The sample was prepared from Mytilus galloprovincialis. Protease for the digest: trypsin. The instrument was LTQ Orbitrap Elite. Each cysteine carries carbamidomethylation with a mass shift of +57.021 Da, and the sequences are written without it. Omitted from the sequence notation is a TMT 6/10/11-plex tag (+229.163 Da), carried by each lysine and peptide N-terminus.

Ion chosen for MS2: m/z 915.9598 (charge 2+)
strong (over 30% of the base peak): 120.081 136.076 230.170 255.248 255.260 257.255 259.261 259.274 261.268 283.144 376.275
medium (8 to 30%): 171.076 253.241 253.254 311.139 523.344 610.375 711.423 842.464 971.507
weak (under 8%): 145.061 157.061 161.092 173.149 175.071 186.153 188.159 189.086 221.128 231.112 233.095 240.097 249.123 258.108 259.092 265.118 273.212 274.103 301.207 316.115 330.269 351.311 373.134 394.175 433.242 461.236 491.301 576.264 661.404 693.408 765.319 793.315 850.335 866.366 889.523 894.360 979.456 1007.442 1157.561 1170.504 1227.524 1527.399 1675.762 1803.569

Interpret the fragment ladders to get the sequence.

The 2+ precursor ion, m/z 915.9598, has neutral mass 1829.905 Da.

We read the y series from the C-terminus, starting from water plus a proton (19.018):
y1 376.275: +357.257 = K(+229.16)
y2 491.301: +115.026 = D
y4 661.404: +170.103 = a gap consistent with A + V, or G + L/I
Difference between MH+ and the last y ion: 1169.51 = a stretch of undetermined residues

b series from the N-terminal end, starting value H+ (1.007):
b1 301.207: +300.200 = A with the terminal +229.16
b2 461.236: +160.029 = C(+57.02)
b3 576.264: +115.028 = D
b5 793.315: +217.051 = a gap consistent with C(+57.02) + G
b6 894.360: +101.045 = T
b7 1007.442: +113.082 = L/I
b8 1170.504: +163.062 = Y
b9 1227.524: +57.020 = G
From: last b ion; to: whole peptide (MH+ - H2O); difference: 585.38 = a stretch of undetermined residues

Between the cleavages of b 1227.524 and y 491.301, by the precursor mass: 113.09 = L/I

These singly charged ions give only part of the sequence: ACD[gap 217.051]TLYGLDK. Any L could be I.

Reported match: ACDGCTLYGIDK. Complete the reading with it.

217.051 = GC[Carbamidomethyl] (calculated 217.052)
The whole peptide comes to 1829.906 Da, against 1829.905 measured.

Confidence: 99%
Ion assignments: 136.076 = imm(Y), 230.170 = cleaved tag, 273.212 = a1+, 301.207 = b1+, 376.275 = y1+, 433.242 = a2+, 461.236 = b2+, 491.301 = y2+, 576.264 = b3+, 661.404 = y4+, 765.319 = a5+, 793.315 = b5+, 866.366 = a6+, 894.360 = b6+, 979.456 = a7+, 1007.442 = b7+, 1170.504 = b8+, 1227.524 = b9+